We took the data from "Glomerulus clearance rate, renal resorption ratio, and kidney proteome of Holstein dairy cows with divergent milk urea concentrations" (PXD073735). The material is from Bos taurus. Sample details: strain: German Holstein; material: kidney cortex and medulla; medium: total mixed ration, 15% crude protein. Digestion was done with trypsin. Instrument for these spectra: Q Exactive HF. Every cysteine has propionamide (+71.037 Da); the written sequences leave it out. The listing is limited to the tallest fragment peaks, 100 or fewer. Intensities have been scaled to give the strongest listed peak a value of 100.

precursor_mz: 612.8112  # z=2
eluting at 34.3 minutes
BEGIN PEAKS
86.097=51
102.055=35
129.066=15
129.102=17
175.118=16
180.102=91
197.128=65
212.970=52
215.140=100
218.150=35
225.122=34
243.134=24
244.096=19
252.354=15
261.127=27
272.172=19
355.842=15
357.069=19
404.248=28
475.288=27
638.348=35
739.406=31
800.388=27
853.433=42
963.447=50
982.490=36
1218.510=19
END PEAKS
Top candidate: EIENTYASVAK - confident
Modified residues: none
Formula: C53H85N13O20
Calculated monoisotopic mass: 1223.6034 Da
Error: +3.6 ppm
Intensity explained: 52%
Cleavages seen: 7 of 10
Protein match: Chloride intracellular channel protein 2 (CLIC2, A2VE46)
Protein's organism: Bos taurus
Stretches of unproven order: E1-I2, S8-V9, A10-K11
Ion assignments: 86.10 is Imm-L/I, 102.06 is a1, 129.10 is y1-18, 215.14 is a2, 218.15 is y2, 225.12 is b2-18, 243.13 is b2, 404.25 is y4, 475.29 is y5, 638.35 is y6, 739.41 is y7, 853.43 is y8, 982.49 is y9